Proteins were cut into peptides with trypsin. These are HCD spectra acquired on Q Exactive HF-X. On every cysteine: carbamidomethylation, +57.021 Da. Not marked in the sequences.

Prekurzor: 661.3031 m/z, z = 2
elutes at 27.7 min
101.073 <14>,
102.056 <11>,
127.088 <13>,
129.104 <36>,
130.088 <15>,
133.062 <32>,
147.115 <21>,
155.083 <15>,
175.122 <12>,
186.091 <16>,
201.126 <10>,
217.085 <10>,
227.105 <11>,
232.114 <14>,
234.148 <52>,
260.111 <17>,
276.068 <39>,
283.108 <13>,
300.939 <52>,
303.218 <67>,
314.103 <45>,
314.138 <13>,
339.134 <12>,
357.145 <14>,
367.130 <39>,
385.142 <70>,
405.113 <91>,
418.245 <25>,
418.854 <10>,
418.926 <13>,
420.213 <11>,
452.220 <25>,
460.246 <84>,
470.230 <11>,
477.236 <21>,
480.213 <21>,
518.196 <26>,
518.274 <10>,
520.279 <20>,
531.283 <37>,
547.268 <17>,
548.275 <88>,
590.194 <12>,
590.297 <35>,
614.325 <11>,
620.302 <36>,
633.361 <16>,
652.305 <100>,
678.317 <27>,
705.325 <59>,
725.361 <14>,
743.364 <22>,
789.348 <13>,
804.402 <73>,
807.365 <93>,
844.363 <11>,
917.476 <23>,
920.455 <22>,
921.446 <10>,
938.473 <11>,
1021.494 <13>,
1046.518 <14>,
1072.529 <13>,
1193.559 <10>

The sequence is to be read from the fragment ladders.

The precursor's neutral mass is 1320.592 Da, given m/z 661.3031 and charge 2+.

Stepping through the y ions from the C-terminus, beginning from water plus a proton (19.018):
y1 175.122: +156.104 = R
y2 303.218: +128.096 = K
y3 418.245: +115.027 = D
y5 590.297: +172.052 = a gap consistent with D + G
y6 705.325: +115.028 = D
y7 804.402: +99.077 = V
y8 917.476: +113.074 = L/I
y9 1046.518: +129.042 = E
Intact peptide (MH+) less the final y ion: 275.08 = a gap consistent with M(+15.99) + Q

b ions read from the N-terminal end; the starting point is a proton (1.007):
b2 276.068: +275.061 = a gap consistent with C(+57.02) + D
b3 405.113: +129.045 = E
b4 518.196: +113.083 = L/I

The steps fix <gap 275.061>ELVD<gap 172.052>DKR, where a mass stands for residues that they leave open. Any L could be I.

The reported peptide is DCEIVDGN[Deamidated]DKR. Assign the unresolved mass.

- DC[Carbamidomethyl]: calculated 275.058, observed 275.061
- GN[Deamidated]: calculated 172.048, observed 172.052
The whole peptide comes to 1320.562 Da, against 1320.592 measured.

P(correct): 0.90
Fragment matches: 102.056 imm. E; 175.122 y1; 276.068 b2; 303.218 y2; 405.113 b3; 418.245 y3; 518.196 b4; 590.297 y5; 705.325 y6; 804.402 y7; 917.476 y8; 1046.518 y9